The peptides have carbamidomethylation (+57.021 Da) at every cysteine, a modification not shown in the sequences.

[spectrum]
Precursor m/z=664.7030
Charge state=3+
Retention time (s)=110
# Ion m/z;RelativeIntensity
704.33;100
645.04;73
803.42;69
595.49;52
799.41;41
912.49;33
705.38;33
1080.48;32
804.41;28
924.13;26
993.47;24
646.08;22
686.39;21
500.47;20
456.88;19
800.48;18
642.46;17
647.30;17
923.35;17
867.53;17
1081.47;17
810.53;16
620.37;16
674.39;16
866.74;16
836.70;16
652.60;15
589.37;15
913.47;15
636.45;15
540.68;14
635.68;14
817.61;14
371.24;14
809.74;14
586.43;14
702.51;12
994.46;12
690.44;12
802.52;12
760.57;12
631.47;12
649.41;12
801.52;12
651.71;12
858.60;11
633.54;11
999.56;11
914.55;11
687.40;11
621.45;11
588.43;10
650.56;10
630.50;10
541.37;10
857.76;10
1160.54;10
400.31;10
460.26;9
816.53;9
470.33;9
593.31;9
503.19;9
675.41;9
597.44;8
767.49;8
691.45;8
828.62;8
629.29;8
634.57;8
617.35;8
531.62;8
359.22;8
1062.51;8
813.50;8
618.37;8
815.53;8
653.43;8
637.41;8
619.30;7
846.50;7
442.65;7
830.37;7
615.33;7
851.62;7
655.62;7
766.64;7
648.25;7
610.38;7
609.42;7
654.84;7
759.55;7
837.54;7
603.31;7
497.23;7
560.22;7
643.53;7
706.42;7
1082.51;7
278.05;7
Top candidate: FIKPAELLSW[Trp->Kynurenin]VDETVLK (confidence 0.90)
Chemical formula: C94H150N20O27 | Calculated monoisotopic mass: 1991.0979 Da | Precursor mass error: -5.4 ppm | Explained intensity: 53% | Bond coverage: 9 of 16 | Neutral mass: 1991.087 Da
Fragment annotation: y3 at 359.22, b3-H2O at 371.24, b7++ at 400.31, b8++ at 456.88, y4 at 460.26, y8++ at 497.23, b9++ at 500.47, y9++ at 540.68, b10-H2O++ at 586.43, y5 at 589.37, b10++ at 595.49, y10++ at 597.44, b11++ at 645.04, b6 or y6-H2O at 686.39, b12++ at 702.51, y6 at 704.33, y6 13C at 705.38, b7 at 799.41, b7 13C at 800.48, y14++ at 802.52, y7 at 803.42, y7 13C at 804.41, b14++ at 817.61, b8 at 912.49, b8 13C at 913.47, b16++ or y16++ at 923.35, y8 at 993.47, y8 13C at 994.46, b9 at 999.56, y9-H2O at 1062.51, y9 at 1080.48, y9 13C at 1081.47

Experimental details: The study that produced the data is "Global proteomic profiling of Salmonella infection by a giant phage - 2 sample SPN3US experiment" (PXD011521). Proteolysis: trypsin. Data acquired on LTQ Orbitrap Velos. Fragments were measured at unit resolution, so match them within 0.5 m/z.